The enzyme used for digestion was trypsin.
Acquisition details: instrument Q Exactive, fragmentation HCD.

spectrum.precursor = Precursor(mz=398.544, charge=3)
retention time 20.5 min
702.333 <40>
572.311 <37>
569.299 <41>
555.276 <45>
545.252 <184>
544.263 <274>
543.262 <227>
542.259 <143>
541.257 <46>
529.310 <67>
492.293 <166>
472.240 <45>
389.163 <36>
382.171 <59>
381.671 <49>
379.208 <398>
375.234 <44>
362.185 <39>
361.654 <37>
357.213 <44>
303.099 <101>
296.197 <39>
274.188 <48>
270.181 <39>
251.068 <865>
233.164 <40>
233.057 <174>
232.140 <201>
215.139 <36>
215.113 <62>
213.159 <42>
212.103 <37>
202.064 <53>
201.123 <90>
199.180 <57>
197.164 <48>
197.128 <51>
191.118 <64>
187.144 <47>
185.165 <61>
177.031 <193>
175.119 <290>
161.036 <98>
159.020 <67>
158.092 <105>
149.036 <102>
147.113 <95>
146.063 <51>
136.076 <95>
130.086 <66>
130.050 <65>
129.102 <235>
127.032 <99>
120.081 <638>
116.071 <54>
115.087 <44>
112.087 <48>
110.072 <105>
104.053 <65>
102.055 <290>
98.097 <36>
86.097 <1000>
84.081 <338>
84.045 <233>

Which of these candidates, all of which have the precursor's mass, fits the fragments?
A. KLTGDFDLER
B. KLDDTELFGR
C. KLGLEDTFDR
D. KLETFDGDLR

Candidate B: KLDDTELFGR. Matched b and y ions: 1 for A, 7 for B, 2 for C and 1 for D.

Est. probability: 99%
Assignments: imm. E-H2O (84.045), imm. K-NH3 (84.081), imm. L/I (86.097), imm. E (102.055), imm. R-NH3 (112.087), imm. F (120.081), y1-NH3 (158.092), y1 (175.119), y2-NH3 (215.113), y2 (232.140), b3 (357.213), y3-NH3 (362.185), y3 (379.208), b4 (472.240), y4 (492.293), b5-H2O (555.276), b6 (702.333)